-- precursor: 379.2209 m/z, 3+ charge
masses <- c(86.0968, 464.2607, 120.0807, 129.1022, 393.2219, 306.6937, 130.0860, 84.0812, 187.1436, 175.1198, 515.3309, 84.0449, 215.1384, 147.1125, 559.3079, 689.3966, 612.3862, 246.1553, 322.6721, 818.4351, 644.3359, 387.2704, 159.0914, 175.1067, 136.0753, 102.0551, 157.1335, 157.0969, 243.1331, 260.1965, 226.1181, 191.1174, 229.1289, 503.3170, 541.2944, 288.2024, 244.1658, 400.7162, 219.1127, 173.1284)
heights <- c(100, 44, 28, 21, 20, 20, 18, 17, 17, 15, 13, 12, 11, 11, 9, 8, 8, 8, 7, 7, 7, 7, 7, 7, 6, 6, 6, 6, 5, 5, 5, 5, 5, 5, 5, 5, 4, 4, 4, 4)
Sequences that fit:
1. TKESLIAFAR, probability 0.99
Modified residues: none
Elemental formula: C51H86N14O15
Matched intensity: 55%
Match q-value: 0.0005
Protein: ER-retained PMA1-suppressing protein 1 (EPS1, P40557)
Residues: 129-138
Protein's organism: Saccharomyces cerevisiae
Neutral mass: 1134.641 Da
Residues whose order the peaks leave open: T1-L5
Assignments:
ion	m/z
y1	175.12
y2	246.16
y3	393.22
y4	464.26
b5	559.31
y2-NH3	229.13
b5-H2O	541.29
AF-CO internal	191.12
AF internal	219.11
immonium E-H2O	84.04
immonium K-NH3	84.08
immonium L/I	86.10
immonium E	102.06
immonium F	120.08

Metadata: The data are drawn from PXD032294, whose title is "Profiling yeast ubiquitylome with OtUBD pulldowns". The material is from Saccharomyces cerevisiae. Conditions of this sample: material: whole cell lysate, affinity pulldown eluate; medium: YPD; time: mid-exponential phase. Proteolytic enzyme: trypsin. Instrument used: Q Exactive.